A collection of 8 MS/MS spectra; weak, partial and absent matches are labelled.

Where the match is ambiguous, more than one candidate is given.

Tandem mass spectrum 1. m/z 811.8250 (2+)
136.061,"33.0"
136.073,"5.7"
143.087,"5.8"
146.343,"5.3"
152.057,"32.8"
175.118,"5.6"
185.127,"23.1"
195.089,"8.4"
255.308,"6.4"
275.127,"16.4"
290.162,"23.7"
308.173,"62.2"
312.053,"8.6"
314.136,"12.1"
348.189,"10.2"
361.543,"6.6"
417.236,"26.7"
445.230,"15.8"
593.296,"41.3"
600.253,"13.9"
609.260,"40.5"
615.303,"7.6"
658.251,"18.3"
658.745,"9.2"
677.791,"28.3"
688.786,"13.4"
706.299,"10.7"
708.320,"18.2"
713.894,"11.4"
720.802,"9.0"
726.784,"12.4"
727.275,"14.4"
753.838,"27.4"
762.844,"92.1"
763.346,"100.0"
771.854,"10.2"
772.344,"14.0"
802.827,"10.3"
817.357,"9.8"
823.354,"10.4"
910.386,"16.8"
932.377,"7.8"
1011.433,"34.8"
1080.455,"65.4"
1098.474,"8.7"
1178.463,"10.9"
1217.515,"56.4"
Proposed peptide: IGHHS[Phospho]TSDDSSAYR[Label:13C(6)15N(4)], 0.95
Modifications: phosphorylation on S5 and a heavy SILAC label on R14; Formula: C56[13C]6H94N17[15N]4O28P; Precursor mass error: -2.6 ppm; From protein: 2-oxoisovalerate dehydrogenase subunit alpha, mitochondrial (BCKDHA, P12694); Protein positions: 333-346
Interpreted peaks:
136.061,"33.0" = none
136.073,"5.7" = imm. Y
143.087,"5.8" = none
146.343,"5.3" = none
152.057,"32.8" = none
175.118,"5.6" = none
185.127,"23.1" = y1
195.089,"8.4" = internal-GH
255.308,"6.4" = none
275.127,"16.4" = internal-HH
290.162,"23.7" = b3-H2O
308.173,"62.2" = b3
312.053,"8.6" = none
314.136,"12.1" = none
348.189,"10.2" = y2
361.543,"6.6" = none
417.236,"26.7" = a4
445.230,"15.8" = b4
593.296,"41.3" = y5
600.253,"13.9" = none
609.260,"40.5" = y11-H3PO4²⁺
615.303,"7.6" = b6-H3PO4
658.251,"18.3" = y11²⁺
658.745,"9.2" = y11²⁺ M+1
677.791,"28.3" = y12-H3PO4²⁺
688.786,"13.4" = none
706.299,"10.7" = y13-H3PO4²⁺
708.320,"18.2" = y6
713.894,"11.4" = none
720.802,"9.0" = none
726.784,"12.4" = y12²⁺
727.275,"14.4" = y12²⁺ M+1
753.838,"27.4" = none
762.844,"92.1" = precursor-H3PO4²⁺
763.346,"100.0" = precursor-H3PO4²⁺ M+1
771.854,"10.2" = none
772.344,"14.0" = none
802.827,"10.3" = precursor-H2O²⁺
817.357,"9.8" = b8-H3PO4
823.354,"10.4" = y7
910.386,"16.8" = y8
932.377,"7.8" = b9-H3PO4
1011.433,"34.8" = y9
1080.455,"65.4" = y10-H3PO4
1098.474,"8.7" = none
1178.463,"10.9" = y10
1217.515,"56.4" = y11-H3PO4

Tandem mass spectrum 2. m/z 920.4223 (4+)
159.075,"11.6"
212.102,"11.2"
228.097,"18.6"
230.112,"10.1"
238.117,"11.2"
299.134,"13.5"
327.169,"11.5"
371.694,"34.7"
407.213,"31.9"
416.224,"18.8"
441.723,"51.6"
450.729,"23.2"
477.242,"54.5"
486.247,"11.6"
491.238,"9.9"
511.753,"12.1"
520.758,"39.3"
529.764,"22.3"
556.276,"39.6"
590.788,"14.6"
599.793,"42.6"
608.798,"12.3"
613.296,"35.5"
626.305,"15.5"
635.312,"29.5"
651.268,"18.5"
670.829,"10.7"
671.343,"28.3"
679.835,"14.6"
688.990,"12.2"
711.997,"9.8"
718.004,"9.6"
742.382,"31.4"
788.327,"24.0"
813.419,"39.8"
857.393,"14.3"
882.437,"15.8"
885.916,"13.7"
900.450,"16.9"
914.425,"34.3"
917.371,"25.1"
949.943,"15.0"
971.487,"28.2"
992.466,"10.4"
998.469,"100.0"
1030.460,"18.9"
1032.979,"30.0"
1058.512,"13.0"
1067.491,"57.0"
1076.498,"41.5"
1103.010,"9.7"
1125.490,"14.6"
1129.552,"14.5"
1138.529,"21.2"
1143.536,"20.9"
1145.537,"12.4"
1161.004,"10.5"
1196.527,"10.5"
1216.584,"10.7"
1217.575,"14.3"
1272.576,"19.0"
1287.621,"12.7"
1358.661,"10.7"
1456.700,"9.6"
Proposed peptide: RSTAPSAAASASASAAASS[Phospho]PAGGGAEALELLEHC[Carbamidomethyl]GVC[Carbamidomethyl]R, 0.95
Modifications: phosphorylation on S19, carbamidomethylation on C34 and carbamidomethylation on C37; Formula: C145H241N48O58PS2; Precursor mass error: +1.0 ppm; From protein: Transcription intermediary factor 1-beta (TRIM28, Q13263); Protein positions: 32-69
Interpreted peaks:
159.075,"11.6" = internal-SA
212.102,"11.2" = internal-SAA-H2O
228.097,"18.6" = none
230.112,"10.1" = internal-SAA
238.117,"11.2" = none
299.134,"13.5" = none
327.169,"11.5" = internal-APSA
371.694,"34.7" = b8²⁺
407.213,"31.9" = b9²⁺
416.224,"18.8" = b4
441.723,"51.6" = b10-H2O²⁺
450.729,"23.2" = b10²⁺
477.242,"54.5" = b11-H2O²⁺
486.247,"11.6" = b11²⁺
491.238,"9.9" = y4
511.753,"12.1" = none
520.758,"39.3" = b12-H2O²⁺
529.764,"22.3" = b12²⁺
556.276,"39.6" = b13-H2O²⁺
590.788,"14.6" = none
599.793,"42.6" = b14-H2O²⁺
608.798,"12.3" = b14²⁺
613.296,"35.5" = none
626.305,"15.5" = none
635.312,"29.5" = b15-H2O²⁺
651.268,"18.5" = y5
670.829,"10.7" = b16-H2O²⁺
671.343,"28.3" = b7
679.835,"14.6" = b16²⁺
688.990,"12.2" = none
711.997,"9.8" = none
718.004,"9.6" = none
742.382,"31.4" = b8
788.327,"24.0" = y6
813.419,"39.8" = b9
857.393,"14.3" = none
882.437,"15.8" = b10-H2O
885.916,"13.7" = y16²⁺
900.450,"16.9" = b10
914.425,"34.3" = y17²⁺
917.371,"25.1" = y7
949.943,"15.0" = y18²⁺
971.487,"28.2" = b11
992.466,"10.4" = none
998.469,"100.0" = y19²⁺
1030.460,"18.9" = y8
1032.979,"30.0" = y20-H3PO4²⁺
1058.512,"13.0" = b12
1067.491,"57.0" = none
1076.498,"41.5" = y21-H3PO4²⁺
1103.010,"9.7" = none
1125.490,"14.6" = y21²⁺
1129.552,"14.5" = b13
1138.529,"21.2" = none
1143.536,"20.9" = y9
1145.537,"12.4" = none
1161.004,"10.5" = y22²⁺
1196.527,"10.5" = y23²⁺
1216.584,"10.7" = b14
1217.575,"14.3" = b14 M+1
1272.576,"19.0" = y10
1287.621,"12.7" = b15
1358.661,"10.7" = b16
1456.700,"9.6" = y12

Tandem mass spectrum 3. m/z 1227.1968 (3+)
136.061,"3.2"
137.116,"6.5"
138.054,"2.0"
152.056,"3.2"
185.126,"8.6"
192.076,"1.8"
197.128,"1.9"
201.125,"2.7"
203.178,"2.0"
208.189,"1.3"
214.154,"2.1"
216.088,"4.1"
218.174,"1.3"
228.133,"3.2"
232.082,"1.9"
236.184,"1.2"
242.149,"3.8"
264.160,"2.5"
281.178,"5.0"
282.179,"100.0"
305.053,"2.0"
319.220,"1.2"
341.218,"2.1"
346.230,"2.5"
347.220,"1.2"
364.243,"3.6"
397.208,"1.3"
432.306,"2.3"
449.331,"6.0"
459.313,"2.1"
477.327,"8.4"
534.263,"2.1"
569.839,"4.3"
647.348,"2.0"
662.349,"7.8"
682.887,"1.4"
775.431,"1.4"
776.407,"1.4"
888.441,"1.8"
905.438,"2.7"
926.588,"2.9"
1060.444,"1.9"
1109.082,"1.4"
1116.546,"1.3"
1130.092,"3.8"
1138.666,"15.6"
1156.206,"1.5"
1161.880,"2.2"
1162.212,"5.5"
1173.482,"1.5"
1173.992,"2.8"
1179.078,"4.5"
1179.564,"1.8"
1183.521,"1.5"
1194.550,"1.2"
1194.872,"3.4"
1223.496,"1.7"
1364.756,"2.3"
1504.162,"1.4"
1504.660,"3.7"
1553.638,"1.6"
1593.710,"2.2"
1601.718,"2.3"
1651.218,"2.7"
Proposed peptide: K[Label:13C(6)15N(2)]VQIPVSR[Label:13C(6)15N(4)]PDPEPVS[Phospho]DNEEDS[Phospho]YDEEIHDPR[Label:13C(6)15N(4)], 0.98
Modifications: a heavy SILAC label on K1, a heavy SILAC label on R8, phosphorylation on S15, phosphorylation on S21 and a heavy SILAC label on R30; Formula: C130[13C]18H229N31[15N]10O63P2; Precursor mass error: -2.0 ppm; From protein: Tight junction protein 1 (TJP1, Q07157); Protein positions: 111-140
Interpreted peaks:
136.061,"3.2" = none
137.116,"6.5" = none
138.054,"2.0" = none
152.056,"3.2" = none
185.126,"8.6" = y1
192.076,"1.8" = none
197.128,"1.9" = internal-PV
201.125,"2.7" = none
203.178,"2.0" = none
208.189,"1.3" = a2
214.154,"2.1" = internal-QI-CO
216.088,"4.1" = none
218.174,"1.3" = b2-H2O
228.133,"3.2" = internal-VQ
232.082,"1.9" = none
236.184,"1.2" = b2
242.149,"3.8" = internal-QI
264.160,"2.5" = none
281.178,"5.0" = none
282.179,"100.0" = y2
305.053,"2.0" = none
319.220,"1.2" = none
341.218,"2.1" = internal-VQI
346.230,"2.5" = b3-H2O
347.220,"1.2" = b3-NH3
364.243,"3.6" = b3
397.208,"1.3" = y3
432.306,"2.3" = none
449.331,"6.0" = a4
459.313,"2.1" = b4-H2O
477.327,"8.4" = b4
534.263,"2.1" = y4
569.839,"4.3" = b10²⁺
647.348,"2.0" = y5
662.349,"7.8" = internal-PVSR[Label:13C(6)15N(4)]PD
682.887,"1.4" = b12²⁺
775.431,"1.4" = none
776.407,"1.4" = none
888.441,"1.8" = none
905.438,"2.7" = y7
926.588,"2.9" = b8
1060.444,"1.9" = none
1109.082,"1.4" = none
1116.546,"1.3" = b20-H3PO4²⁺
1130.092,"3.8" = none
1138.666,"15.6" = b10
1156.206,"1.5" = none
1161.880,"2.2" = none
1162.212,"5.5" = none
1173.482,"1.5" = none
1173.992,"2.8" = none
1179.078,"4.5" = none
1179.564,"1.8" = none
1183.521,"1.5" = y9
1194.550,"1.2" = precursor-H3PO4³⁺
1194.872,"3.4" = precursor-H3PO4³⁺ M+1
1223.496,"1.7" = none
1364.756,"2.3" = b12
1504.162,"1.4" = none
1504.660,"3.7" = none
1553.638,"1.6" = none
1593.710,"2.2" = none
1601.718,"2.3" = none
1651.218,"2.7" = none

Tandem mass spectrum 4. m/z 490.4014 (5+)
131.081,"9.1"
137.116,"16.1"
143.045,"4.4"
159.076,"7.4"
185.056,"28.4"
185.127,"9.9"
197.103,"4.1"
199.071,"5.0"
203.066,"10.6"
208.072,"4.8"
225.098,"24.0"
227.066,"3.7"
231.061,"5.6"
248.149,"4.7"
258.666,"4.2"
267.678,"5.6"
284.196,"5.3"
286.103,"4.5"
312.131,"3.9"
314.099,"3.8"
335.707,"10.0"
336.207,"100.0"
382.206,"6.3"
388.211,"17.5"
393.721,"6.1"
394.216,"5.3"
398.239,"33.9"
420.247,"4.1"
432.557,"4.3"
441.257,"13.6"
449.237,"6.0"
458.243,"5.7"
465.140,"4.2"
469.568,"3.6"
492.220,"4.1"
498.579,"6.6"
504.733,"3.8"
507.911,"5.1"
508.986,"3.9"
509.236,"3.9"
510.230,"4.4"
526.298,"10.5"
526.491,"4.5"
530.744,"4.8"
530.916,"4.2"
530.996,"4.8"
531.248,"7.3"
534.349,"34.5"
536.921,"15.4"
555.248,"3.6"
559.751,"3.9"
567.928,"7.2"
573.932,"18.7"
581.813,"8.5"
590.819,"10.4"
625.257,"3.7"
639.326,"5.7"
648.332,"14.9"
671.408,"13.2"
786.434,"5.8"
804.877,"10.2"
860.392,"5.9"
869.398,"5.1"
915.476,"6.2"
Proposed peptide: DDSHSAEDS[Phospho]EDEK[Label:13C(6)15N(2)]EDHK[Label:13C(6)15N(2)]NVR[Label:13C(6)15N(4)], 0.95
Modifications: phosphorylation on S9, a heavy SILAC label on K13, a heavy SILAC label on K17 and a heavy SILAC label on R20; Formula: C73[13C]18H141N22[15N]8O46P; Precursor mass error: -0.6 ppm; From protein: Nuclear ubiquitous casein and cyclin-dependent kinase substrate 1 (NUCKS1, Q9H1E3); Protein positions: 71-90
Interpreted peaks:
131.081,"9.1" = internal-SA-CO
137.116,"16.1" = none
143.045,"4.4" = none
159.076,"7.4" = internal-SA
185.056,"28.4" = none
185.127,"9.9" = y1
197.103,"4.1" = internal-SH-CO
199.071,"5.0" = none
203.066,"10.6" = a2
208.072,"4.8" = none
225.098,"24.0" = internal-SH
227.066,"3.7" = none
231.061,"5.6" = b2
248.149,"4.7" = none
258.666,"4.2" = none
267.678,"5.6" = y4²⁺
284.196,"5.3" = y2
286.103,"4.5" = none
312.131,"3.9" = internal-SHS
314.099,"3.8" = none
335.707,"10.0" = none
336.207,"100.0" = y5²⁺
382.206,"6.3" = none
388.211,"17.5" = none
393.721,"6.1" = y6²⁺
394.216,"5.3" = y9³⁺
398.239,"33.9" = y3
420.247,"4.1" = none
432.557,"4.3" = y10³⁺
441.257,"13.6" = none
449.237,"6.0" = y7-H2O²⁺
458.243,"5.7" = y7²⁺
465.140,"4.2" = none
469.568,"3.6" = none
492.220,"4.1" = none
498.579,"6.6" = none
504.733,"3.8" = none
507.911,"5.1" = none
508.986,"3.9" = none
509.236,"3.9" = none
510.230,"4.4" = internal-EDEK[Label:13C(6)15N(2)]
526.298,"10.5" = y8²⁺
526.491,"4.5" = none
530.744,"4.8" = none
530.916,"4.2" = none
530.996,"4.8" = none
531.248,"7.3" = none
534.349,"34.5" = y4
536.921,"15.4" = none
555.248,"3.6" = none
559.751,"3.9" = none
567.928,"7.2" = none
573.932,"18.7" = none
581.813,"8.5" = y9-H2O²⁺
590.819,"10.4" = y9²⁺
625.257,"3.7" = none
639.326,"5.7" = y10-H2O²⁺
648.332,"14.9" = y10²⁺
671.408,"13.2" = y5
786.434,"5.8" = y6
804.877,"10.2" = y13-H3PO4²⁺
860.392,"5.9" = none
869.398,"5.1" = y14-H3PO4²⁺
915.476,"6.2" = y7

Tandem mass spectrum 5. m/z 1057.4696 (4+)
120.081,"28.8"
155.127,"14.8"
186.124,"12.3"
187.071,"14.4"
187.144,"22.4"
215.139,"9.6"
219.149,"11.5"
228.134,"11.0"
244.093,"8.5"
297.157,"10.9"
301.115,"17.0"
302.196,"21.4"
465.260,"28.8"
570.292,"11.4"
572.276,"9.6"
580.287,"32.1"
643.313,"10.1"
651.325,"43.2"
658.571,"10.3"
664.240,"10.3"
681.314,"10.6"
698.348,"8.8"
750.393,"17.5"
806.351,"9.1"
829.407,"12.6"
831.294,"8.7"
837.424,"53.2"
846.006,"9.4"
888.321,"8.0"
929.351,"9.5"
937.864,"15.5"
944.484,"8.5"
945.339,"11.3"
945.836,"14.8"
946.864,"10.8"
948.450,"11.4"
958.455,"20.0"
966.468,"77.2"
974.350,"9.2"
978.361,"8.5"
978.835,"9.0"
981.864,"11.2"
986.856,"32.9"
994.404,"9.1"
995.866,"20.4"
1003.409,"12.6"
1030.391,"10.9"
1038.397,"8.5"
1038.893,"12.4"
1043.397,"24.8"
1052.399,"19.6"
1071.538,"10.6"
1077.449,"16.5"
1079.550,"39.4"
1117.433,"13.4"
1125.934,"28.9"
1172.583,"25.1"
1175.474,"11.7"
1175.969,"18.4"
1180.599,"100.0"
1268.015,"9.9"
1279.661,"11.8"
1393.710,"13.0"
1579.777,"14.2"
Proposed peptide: DQGSR[Label:13C(6)15N(4)]HDSEQDNS[Phospho]DNNTIFVQGLGENVTIESVADYFK[Label:13C(6)15N(2)], 0.50; else DQGSR[Label:13C(6)15N(4)]HDS[Phospho]EQDNSDNNTIFVQGLGENVTIESVADYFK[Label:13C(6)15N(2)], 0.45; else DQGS[Phospho]R[Label:13C(6)15N(4)]HDSEQDNSDNNTIFVQGLGENVTIESVADYFK[Label:13C(6)15N(2)], 0.05
These differ only in where the modification sits.
From protein: RNA-binding protein FUS (FUS, P35637); Protein positions: 270-306
Interpreted peaks, taking the likeliest candidate:
120.081,"28.8" = imm. F
155.127,"14.8" = y1
186.124,"12.3" = none
187.071,"14.4" = internal-GE
187.144,"22.4" = internal-TI-CO
215.139,"9.6" = internal-TI
219.149,"11.5" = none
228.134,"11.0" = internal-VQ
244.093,"8.5" = b2
297.157,"10.9" = none
301.115,"17.0" = b3
302.196,"21.4" = y2
465.260,"28.8" = y3
570.292,"11.4" = none
572.276,"9.6" = none
580.287,"32.1" = y4
643.313,"10.1" = none
651.325,"43.2" = y5
658.571,"10.3" = none
664.240,"10.3" = b17³⁺
681.314,"10.6" = none
698.348,"8.8" = none
750.393,"17.5" = y6
806.351,"9.1" = none
829.407,"12.6" = none
831.294,"8.7" = b14²⁺
837.424,"53.2" = y7
846.006,"9.4" = none
888.321,"8.0" = none
929.351,"9.5" = none
937.864,"15.5" = none
944.484,"8.5" = none
945.339,"11.3" = b16²⁺
945.836,"14.8" = b16²⁺ M+1
946.864,"10.8" = b17-H3PO4²⁺
948.450,"11.4" = y8-H2O
958.455,"20.0" = none
966.468,"77.2" = y8
974.350,"9.2" = none
978.361,"8.5" = none
978.835,"9.0" = none
981.864,"11.2" = none
986.856,"32.9" = b17-H2O²⁺
994.404,"9.1" = none
995.866,"20.4" = b17²⁺
1003.409,"12.6" = b18-H3PO4²⁺
1030.391,"10.9" = none
1038.397,"8.5" = none
1038.893,"12.4" = none
1043.397,"24.8" = b18-H2O²⁺
1052.399,"19.6" = b18²⁺
1071.538,"10.6" = none
1077.449,"16.5" = none
1079.550,"39.4" = y9
1117.433,"13.4" = none
1125.934,"28.9" = b19²⁺
1172.583,"25.1" = none
1175.474,"11.7" = b20²⁺
1175.969,"18.4" = b20²⁺ M+1
1180.599,"100.0" = y10
1268.015,"9.9" = b22²⁺
1279.661,"11.8" = y11
1393.710,"13.0" = y12
1579.777,"14.2" = y14

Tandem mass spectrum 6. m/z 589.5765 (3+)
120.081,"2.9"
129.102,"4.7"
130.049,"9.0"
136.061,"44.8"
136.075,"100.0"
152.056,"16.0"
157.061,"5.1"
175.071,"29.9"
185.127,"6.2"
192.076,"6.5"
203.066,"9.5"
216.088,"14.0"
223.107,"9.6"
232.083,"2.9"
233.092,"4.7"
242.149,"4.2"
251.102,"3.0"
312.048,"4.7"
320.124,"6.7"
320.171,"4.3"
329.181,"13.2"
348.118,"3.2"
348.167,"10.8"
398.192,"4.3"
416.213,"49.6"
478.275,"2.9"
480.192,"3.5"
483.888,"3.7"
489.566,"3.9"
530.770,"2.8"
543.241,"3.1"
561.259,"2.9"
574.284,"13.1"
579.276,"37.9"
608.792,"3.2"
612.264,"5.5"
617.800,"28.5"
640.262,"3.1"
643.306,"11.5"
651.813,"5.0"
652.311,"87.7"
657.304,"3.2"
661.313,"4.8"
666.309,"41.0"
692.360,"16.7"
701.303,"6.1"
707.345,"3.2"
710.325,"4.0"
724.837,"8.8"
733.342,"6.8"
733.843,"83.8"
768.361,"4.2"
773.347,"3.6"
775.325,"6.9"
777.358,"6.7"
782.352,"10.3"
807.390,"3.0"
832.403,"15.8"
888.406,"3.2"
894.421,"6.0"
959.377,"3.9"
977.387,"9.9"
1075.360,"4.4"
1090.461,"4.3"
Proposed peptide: DSYS[Phospho]SSR[Label:13C(6)15N(4)]SDLYSSGR[Label:13C(6)15N(4)], 0.85; else DSYSS[Phospho]SR[Label:13C(6)15N(4)]SDLYSSGR[Label:13C(6)15N(4)], 0.10
These differ only in where the modification sits.
Modifications: phosphorylation on S4, a heavy SILAC label on R7 and a heavy SILAC label on R15; Formula: C55[13C]12H104N13[15N]8O32P; Precursor mass error: +1.0 ppm; From protein: RNA-binding motif protein, X chromosome (RBMX, P38159); Protein positions: 325-339
Interpreted peaks, taking the likeliest candidate:
120.081,"2.9" = none
129.102,"4.7" = none
130.049,"9.0" = none
136.061,"44.8" = none
136.075,"100.0" = imm. Y
152.056,"16.0" = none
157.061,"5.1" = none
175.071,"29.9" = a2
185.127,"6.2" = y1
192.076,"6.5" = none
203.066,"9.5" = b2
216.088,"14.0" = none
223.107,"9.6" = internal-SY-CO
232.083,"2.9" = none
233.092,"4.7" = internal-SY-H2O
242.149,"4.2" = y2
251.102,"3.0" = internal-SY
312.048,"4.7" = none
320.124,"6.7" = none
320.171,"4.3" = none
329.181,"13.2" = y3
348.118,"3.2" = b3-H2O
348.167,"10.8" = none
398.192,"4.3" = none
416.213,"49.6" = y4
478.275,"2.9" = none
480.192,"3.5" = none
483.888,"3.7" = none
489.566,"3.9" = none
530.770,"2.8" = y9²⁺
543.241,"3.1" = none
561.259,"2.9" = none
574.284,"13.1" = y10²⁺
579.276,"37.9" = y5
608.792,"3.2" = y11-H2O²⁺
612.264,"5.5" = none
617.800,"28.5" = y11²⁺
640.262,"3.1" = none
643.306,"11.5" = none
651.813,"5.0" = none
652.311,"87.7" = y12-H3PO4²⁺
657.304,"3.2" = none
661.313,"4.8" = none
666.309,"41.0" = none
692.360,"16.7" = y6
701.303,"6.1" = y12²⁺
707.345,"3.2" = none
710.325,"4.0" = none
724.837,"8.8" = none
733.342,"6.8" = none
733.843,"83.8" = y13-H3PO4²⁺
768.361,"4.2" = none
773.347,"3.6" = none
775.325,"6.9" = b7-H3PO4
777.358,"6.7" = y14-H3PO4²⁺
782.352,"10.3" = none
807.390,"3.0" = y7
832.403,"15.8" = none
888.406,"3.2" = none
894.421,"6.0" = y8
959.377,"3.9" = none
977.387,"9.9" = b9-H3PO4
1075.360,"4.4" = b9
1090.461,"4.3" = b10-H3PO4

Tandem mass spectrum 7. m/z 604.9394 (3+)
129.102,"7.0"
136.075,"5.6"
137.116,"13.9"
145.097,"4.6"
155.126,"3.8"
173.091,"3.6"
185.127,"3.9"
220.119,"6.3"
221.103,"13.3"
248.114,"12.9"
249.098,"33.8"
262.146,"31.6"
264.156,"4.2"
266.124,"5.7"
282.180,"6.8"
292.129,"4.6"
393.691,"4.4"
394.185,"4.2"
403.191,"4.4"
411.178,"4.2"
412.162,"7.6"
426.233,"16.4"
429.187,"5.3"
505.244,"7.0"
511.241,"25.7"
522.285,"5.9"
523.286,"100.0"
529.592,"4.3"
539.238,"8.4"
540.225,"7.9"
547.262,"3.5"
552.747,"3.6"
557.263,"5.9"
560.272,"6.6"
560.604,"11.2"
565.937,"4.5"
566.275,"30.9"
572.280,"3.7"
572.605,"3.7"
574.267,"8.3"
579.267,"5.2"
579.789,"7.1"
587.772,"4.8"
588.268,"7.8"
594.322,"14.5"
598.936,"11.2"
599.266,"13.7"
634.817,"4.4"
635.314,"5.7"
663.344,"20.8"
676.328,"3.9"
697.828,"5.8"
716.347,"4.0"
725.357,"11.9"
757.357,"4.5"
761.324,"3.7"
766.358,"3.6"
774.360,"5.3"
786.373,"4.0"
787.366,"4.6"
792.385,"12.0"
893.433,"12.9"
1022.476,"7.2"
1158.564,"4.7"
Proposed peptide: QHYQK[Label:13C(6)15N(2)]ETES[Phospho]APGSPR[Label:13C(6)15N(4)], 0.99
Modifications: a heavy SILAC label on K5, phosphorylation on S9 and a heavy SILAC label on R15; Formula: C60[13C]12H112N17[15N]6O29P; Precursor mass error: +0.3 ppm; From protein: La-related protein 1 (LARP1, Q6PKG0); Protein positions: 509-523
Interpreted peaks:
129.102,"7.0" = none
136.075,"5.6" = imm. Y
137.116,"13.9" = none
145.097,"4.6" = none
155.126,"3.8" = none
173.091,"3.6" = none
185.127,"3.9" = y1
220.119,"6.3" = none
221.103,"13.3" = none
248.114,"12.9" = b2-H2O
249.098,"33.8" = b2-NH3
262.146,"31.6" = y5²⁺
264.156,"4.2" = none
266.124,"5.7" = b2
282.180,"6.8" = y2
292.129,"4.6" = internal-YQ
393.691,"4.4" = none
394.185,"4.2" = none
403.191,"4.4" = b6-NH3²⁺
411.178,"4.2" = b3-H2O
412.162,"7.6" = b3-NH3
426.233,"16.4" = y4
429.187,"5.3" = b3
505.244,"7.0" = none
511.241,"25.7" = none
522.285,"5.9" = none
523.286,"100.0" = y5
529.592,"4.3" = none
539.238,"8.4" = b4-H2O
540.225,"7.9" = b4-NH3
547.262,"3.5" = none
552.747,"3.6" = none
557.263,"5.9" = none
560.272,"6.6" = none
560.604,"11.2" = none
565.937,"4.5" = none
566.275,"30.9" = none
572.280,"3.7" = precursor-H3PO4³⁺
572.605,"3.7" = precursor-H3PO4³⁺ M+1
574.267,"8.3" = none
579.267,"5.2" = none
579.789,"7.1" = none
587.772,"4.8" = none
588.268,"7.8" = none
594.322,"14.5" = y6
598.936,"11.2" = precursor-H2O³⁺
599.266,"13.7" = precursor-NH3³⁺
634.817,"4.4" = none
635.314,"5.7" = none
663.344,"20.8" = y7-H3PO4
676.328,"3.9" = b5-NH3
697.828,"5.8" = none
716.347,"4.0" = none
725.357,"11.9" = y13-H3PO4²⁺
757.357,"4.5" = none
761.324,"3.7" = y7
766.358,"3.6" = none
774.360,"5.3" = none
786.373,"4.0" = none
787.366,"4.6" = none
792.385,"12.0" = y8-H3PO4
893.433,"12.9" = y9-H3PO4
1022.476,"7.2" = y10-H3PO4
1158.564,"4.7" = none

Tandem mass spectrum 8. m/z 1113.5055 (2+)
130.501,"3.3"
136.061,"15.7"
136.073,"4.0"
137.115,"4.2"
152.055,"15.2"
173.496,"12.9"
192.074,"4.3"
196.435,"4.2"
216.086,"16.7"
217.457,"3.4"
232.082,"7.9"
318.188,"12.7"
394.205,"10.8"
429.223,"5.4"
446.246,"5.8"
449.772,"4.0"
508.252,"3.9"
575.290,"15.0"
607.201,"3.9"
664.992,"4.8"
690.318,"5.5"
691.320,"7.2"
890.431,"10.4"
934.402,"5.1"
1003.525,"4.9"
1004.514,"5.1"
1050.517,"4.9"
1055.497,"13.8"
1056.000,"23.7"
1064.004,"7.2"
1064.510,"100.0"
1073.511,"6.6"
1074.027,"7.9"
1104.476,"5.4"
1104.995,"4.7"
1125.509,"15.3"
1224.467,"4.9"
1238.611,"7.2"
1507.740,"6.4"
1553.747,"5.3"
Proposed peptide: R[Label:13C(6)15N(4)]TGS[Phospho]NISGASSDISLDEQYK[Label:13C(6)15N(2)], 0.80; else R[Label:13C(6)15N(4)]T[Phospho]GSNISGASSDISLDEQYK[Label:13C(6)15N(2)], 0.10; else R[Label:13C(6)15N(4)]TGSNIS[Phospho]GASSDISLDEQYK[Label:13C(6)15N(2)], 0.05
These differ only in where the modification sits.
From protein: Oxysterol-binding protein 1 (OSBP, P22059); Protein positions: 376-395
Interpreted peaks, taking the likeliest candidate:
130.501,"3.3" = none
136.061,"15.7" = none
136.073,"4.0" = imm. Y
137.115,"4.2" = y1-H2O
152.055,"15.2" = none
173.496,"12.9" = none
192.074,"4.3" = none
196.435,"4.2" = none
216.086,"16.7" = none
217.457,"3.4" = none
232.082,"7.9" = none
318.188,"12.7" = y2
394.205,"10.8" = b4-H3PO4
429.223,"5.4" = y3-NH3
446.246,"5.8" = y3
449.772,"4.0" = none
508.252,"3.9" = b5-H3PO4
575.290,"15.0" = y4
607.201,"3.9" = none
664.992,"4.8" = none
690.318,"5.5" = y5
691.320,"7.2" = none
890.431,"10.4" = y7
934.402,"5.1" = b9
1003.525,"4.9" = y8
1004.514,"5.1" = y8 M+1
1050.517,"4.9" = none
1055.497,"13.8" = none
1056.000,"23.7" = none
1064.004,"7.2" = none
1064.510,"100.0" = precursor-H3PO4²⁺
1073.511,"6.6" = none
1074.027,"7.9" = none
1104.476,"5.4" = none
1104.995,"4.7" = precursor-NH3²⁺
1125.509,"15.3" = b12-H3PO4
1224.467,"4.9" = none
1238.611,"7.2" = b13-H3PO4
1507.740,"6.4" = none
1553.747,"5.3" = b16-H3PO4

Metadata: The sample under study is from Homo sapiens. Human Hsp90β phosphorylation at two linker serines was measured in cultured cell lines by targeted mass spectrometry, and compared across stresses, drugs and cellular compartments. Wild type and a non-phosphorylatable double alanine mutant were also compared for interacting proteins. Spectra from Orbitrap Fusion.